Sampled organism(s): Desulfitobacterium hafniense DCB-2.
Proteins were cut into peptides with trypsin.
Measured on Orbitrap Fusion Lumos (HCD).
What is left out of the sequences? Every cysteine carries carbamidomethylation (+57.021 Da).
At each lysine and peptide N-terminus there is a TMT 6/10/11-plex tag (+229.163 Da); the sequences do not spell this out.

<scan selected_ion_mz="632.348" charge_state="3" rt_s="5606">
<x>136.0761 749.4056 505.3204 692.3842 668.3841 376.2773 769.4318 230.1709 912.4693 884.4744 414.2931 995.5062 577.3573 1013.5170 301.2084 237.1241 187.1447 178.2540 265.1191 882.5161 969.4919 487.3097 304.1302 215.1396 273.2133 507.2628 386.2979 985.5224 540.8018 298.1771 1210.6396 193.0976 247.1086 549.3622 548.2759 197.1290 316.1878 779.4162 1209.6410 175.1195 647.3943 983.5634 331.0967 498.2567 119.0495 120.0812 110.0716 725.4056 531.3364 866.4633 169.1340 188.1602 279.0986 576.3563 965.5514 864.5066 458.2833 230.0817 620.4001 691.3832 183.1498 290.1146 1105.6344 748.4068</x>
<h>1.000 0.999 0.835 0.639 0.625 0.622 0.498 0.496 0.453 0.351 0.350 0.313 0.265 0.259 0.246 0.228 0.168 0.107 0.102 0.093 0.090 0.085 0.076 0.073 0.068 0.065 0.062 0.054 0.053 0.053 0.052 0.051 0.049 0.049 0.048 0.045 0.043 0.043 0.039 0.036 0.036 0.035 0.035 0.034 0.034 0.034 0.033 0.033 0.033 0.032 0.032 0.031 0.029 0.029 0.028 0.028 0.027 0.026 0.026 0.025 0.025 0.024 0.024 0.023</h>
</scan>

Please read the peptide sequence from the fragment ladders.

Precursor m/z 632.348 at 3+ works out to 1894.022 Da neutral mass.

y series, reading in from the C-terminus, initial value water plus a proton (19.018):
y1 376.2773: +357.2595 = K(+229.16)
y2 505.3204: +129.0431 = E
y3 668.3841: +163.0637 = Y
y4 769.4318: +101.0477 = T
y5 882.5161: +113.0843 = L/I
y6 983.5634: +101.0473 = T
From the last y ion up to MH+: 911.47 = a gap (residues unknown)

Series: b; read from: N-terminus; start: a proton (1.007):
b1 301.2084: +300.2011 = A with the terminal +229.16
b2 414.2931: +113.0847 = L/I
b3 577.3573: +163.0642 = Y
b4 692.3842: +115.0269 = D
b5 749.4056: +57.0214 = G
b6 912.4693: +163.0637 = Y
b7 1013.5170: +101.0477 = T

The peptide ALYDGYTLTYEK is the match, with a theoretical mass of 1894.013 Da. The mass differences alone cannot distinguish L from I.

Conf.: 99%
Peak assignments: 136.08 is Y immonium; 187.14 is internal-TL-CO; 197.13 is internal-TL-H2O; 215.14 is internal-TL; 230.17 is intact tag; 237.12 is internal-YT-CO; 247.11 is internal-YT-H2O; 265.12 is internal-YT; 273.21 is a1; 279.10 is internal-YD; 298.18 is internal-TLT-H2O; 301.21 is b1; 316.19 is internal-TLT; 376.28 is y1; 386.30 is a2; 414.29 is b2; 487.31 is y2-H2O; 505.32 is y2; 549.36 is a3; 577.36 is b3; 668.38 is y3; 692.38 is b4; 749.41 is b5; 769.43 is y4; 864.51 is y5-H2O; 882.52 is y5; 884.47 is a6; 912.47 is b6; 965.55 is y6-H2O; 983.56 is y6; 985.52 is a7; 995.51 is b7-H2O; 1013.52 is b7; 1209.64 is b9-H2O; 1210.64 is b9-H2O iso1